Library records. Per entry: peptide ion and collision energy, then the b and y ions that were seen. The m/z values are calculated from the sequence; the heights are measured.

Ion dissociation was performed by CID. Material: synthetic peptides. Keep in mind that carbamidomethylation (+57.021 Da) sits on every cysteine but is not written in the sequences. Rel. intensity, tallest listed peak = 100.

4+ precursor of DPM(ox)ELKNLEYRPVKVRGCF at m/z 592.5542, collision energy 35
> 166.086|1 y1
> 213.087|2 b2
> 256.139|1 y6^3+
> 270.123|1 y4^2+
> 289.162|1 y7^3+
> 319.658|2 y5^2+
> 321.513|1 y8^3+
> 326.117|2 y2
> 360.122|3 b3
> 365.676|3 b6^2+
> 373.547|2 y9^3+
> 383.138|3 y3
> 383.705|3 y6^2+
> 422.697|6 b7^2+
> 433.239|2 y7^2+
> 469.231|4 b11^3+
> 470.915|6 y11^3+
> 479.239|8 b8^2+
> 481.766|3 y8^2+
> 489.165|9 b4
> 501.582|8 b12^3+
> 508.610|15 y12^3+
> 543.760|16 b9^2+
> 546.624|32 y13^3+
> 559.816|75 y9^2+
> 577.303|100 b14^3+
> 602.249|12 b5
> 610.326|3 b15^3+
> 625.292|3 b10^2+
> 638.308|16 y5
> 641.348|80 y10^2+
> 662.359|3 b16^3+
> 670.031|11 y16^3+
> 681.367|5 b17^3+
> 703.343|5 b11^2+
> 705.869|57 y11^2+
> 719.043|56 y17^3+
> 730.344|12 b6
> 734.710|8 b18^3+
> 751.869|12 b12^2+
> 762.411|44 y12^2+
> 766.403|14 y6
> 801.403|5 b13^2+
> 819.433|38 y13^2+
> 844.387|9 b7
> 865.451|4 b14^2+
> 865.471|4 y7
> 883.480|2 y14^2+
> 957.471|2 b8
> 962.524|2 y8
> 993.035|1 b16^2+
> 1004.543|1 y16^2+
> 1021.546|1 b17^2+
> 1086.514|2 b9
> 1118.625|1 y9
> 1126.588|1 y18^2+
> 1249.577|1 b10
> 1405.678|1 b11

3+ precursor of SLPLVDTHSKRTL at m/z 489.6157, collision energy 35
> 195.129|1 y3^2+
> 201.123|10 b2
> 233.150|1 y2
> 259.176|1 y4^2+
> 298.176|1 b3
> 302.692|1 y5^2+
> 371.222|1 y6^2+
> 389.251|1 y3
> 411.260|1 b4
> 421.746|7 y7^2+
> 432.235|1 b8^2+
> 475.751|2 b9^2+
> 479.259|2 y8^2+
> 510.329|1 b5
> 517.346|1 y4
> 528.793|6 y9^2+
> 585.336|4 y10^2+
> 604.378|1 y5
> 617.849|1 b11^2+
> 625.356|1 b6
> 633.862|100 y11^2+
> 668.373|2 b12^2+
> 726.403|1 b7
> 741.437|1 y6
> 842.484|1 y7
> 950.494|1 b9
> 1056.580|1 y9

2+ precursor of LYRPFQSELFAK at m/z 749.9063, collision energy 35
> 218.150|6 y2
> 277.155|2 b2
> 365.218|24 y3
> 403.221|2 b6^2+
> 433.256|29 b3
> 446.737|2 b7^2+
> 478.302|31 y4
> 485.256|1 y8^2+
> 511.259|13 b8^2+
> 530.309|4 b4
> 533.782|2 y9^2+
> 567.801|23 b9^2+
> 607.345|5 y5
> 611.833|8 y10^2+
> 676.854|13 b11^2+
> 677.377|11 b5
> 693.364|7 y11^2+
> 694.377|12 y6
> 805.436|26 b6
> 822.436|5 y7
> 892.468|11 b7
> 969.504|4 y8
> 1021.510|100 b8
> 1066.557|69 y9
> 1134.594|92 b9
> 1222.658|3 y10
> 1281.663|93 b10
> 1352.700|86 b11
> 1385.721|1 y11